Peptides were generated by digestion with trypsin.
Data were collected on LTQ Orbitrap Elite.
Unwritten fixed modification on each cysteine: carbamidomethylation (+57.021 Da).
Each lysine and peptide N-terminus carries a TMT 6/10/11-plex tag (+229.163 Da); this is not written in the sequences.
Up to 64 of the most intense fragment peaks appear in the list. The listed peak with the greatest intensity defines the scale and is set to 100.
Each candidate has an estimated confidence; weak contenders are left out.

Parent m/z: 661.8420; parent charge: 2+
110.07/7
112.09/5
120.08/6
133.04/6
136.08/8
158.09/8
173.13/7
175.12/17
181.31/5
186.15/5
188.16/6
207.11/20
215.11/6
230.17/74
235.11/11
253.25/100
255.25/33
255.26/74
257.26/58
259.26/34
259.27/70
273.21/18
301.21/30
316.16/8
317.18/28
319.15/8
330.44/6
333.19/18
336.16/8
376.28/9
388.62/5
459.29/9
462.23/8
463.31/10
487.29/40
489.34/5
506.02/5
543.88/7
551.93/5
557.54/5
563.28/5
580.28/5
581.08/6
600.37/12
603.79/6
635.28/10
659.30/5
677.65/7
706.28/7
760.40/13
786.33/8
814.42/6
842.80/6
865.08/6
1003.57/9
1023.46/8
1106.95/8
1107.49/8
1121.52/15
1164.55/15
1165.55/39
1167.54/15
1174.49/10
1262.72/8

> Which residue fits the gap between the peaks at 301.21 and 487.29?
A residue mass of 186.08, that of tryptophan (W), matches the observed gap of 186.08.

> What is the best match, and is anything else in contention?
  AWICTETGR | 99%

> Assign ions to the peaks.
112.09 Imm-R-NH3, 133.04 Imm-C(cam), 158.09 y1-NH3, 175.12 y1, 215.11 y2-NH3, 230.17 cleaved tag, 273.21 a1, 301.21 b1, 316.16 y3-NH3, 333.19 y3, 459.29 a2, 462.23 y4, 487.29 b2, 563.28 y5, 600.37 b3, 706.28 y6-NH3, 760.40 b4

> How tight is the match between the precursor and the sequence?
The calculated value is m/z 661.8399, and the resulting error is +3.2 ppm.

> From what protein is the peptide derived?
Uncharacterized protein (MGAL_10B029424, A0A8B6E7J0), residues 418 to 426.

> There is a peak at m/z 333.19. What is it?
You are looking at y3 at m/z 333.19, which corresponds to the last 3 residues (TGR), charge 1+.

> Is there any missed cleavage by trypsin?
None.